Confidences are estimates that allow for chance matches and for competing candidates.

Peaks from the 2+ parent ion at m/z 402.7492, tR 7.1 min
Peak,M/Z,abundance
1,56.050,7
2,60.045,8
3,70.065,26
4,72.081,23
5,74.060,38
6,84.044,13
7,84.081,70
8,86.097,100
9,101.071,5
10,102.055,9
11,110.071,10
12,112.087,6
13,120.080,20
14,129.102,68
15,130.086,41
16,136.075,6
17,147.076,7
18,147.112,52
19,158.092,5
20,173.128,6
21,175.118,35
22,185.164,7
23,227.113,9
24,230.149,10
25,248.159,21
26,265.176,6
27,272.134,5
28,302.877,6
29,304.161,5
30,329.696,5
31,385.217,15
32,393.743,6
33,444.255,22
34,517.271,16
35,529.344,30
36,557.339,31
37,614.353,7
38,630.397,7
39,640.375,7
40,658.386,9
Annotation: y1 +K (147.112); y2 +T (248.159); b4 (444.255); b5 +I (557.339); b6 +T (658.386); b6++ (329.696); y1-H2O (129.102); y1-NH3 (130.086); y2-H2O (230.149); b2-NH3 (227.113); b6-H2O (640.375); a1 (60.045); a5 (529.344); precursor-H2O++ (393.743); T immonium (74.060); K-NH3 immonium (84.081); L/I immonium (86.097); R-NH3 immonium (112.087)
Candidate: SRLSITK
Estimated probability: 0.90
Calculated monoisotopic mass: 803.4865 Da
Explained intensity: 68%
Bond coverage: 3 of 6
Order taken from the database: S1-S4

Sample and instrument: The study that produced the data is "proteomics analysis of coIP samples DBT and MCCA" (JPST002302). The sample was sourced from Mus musculus. The sample: genotype: wild type; treatment: anti-MCCA antibody pull-down. The proteins had been digested by trypsin. Instrument used: Q Exactive. Fragmentation used: HCD.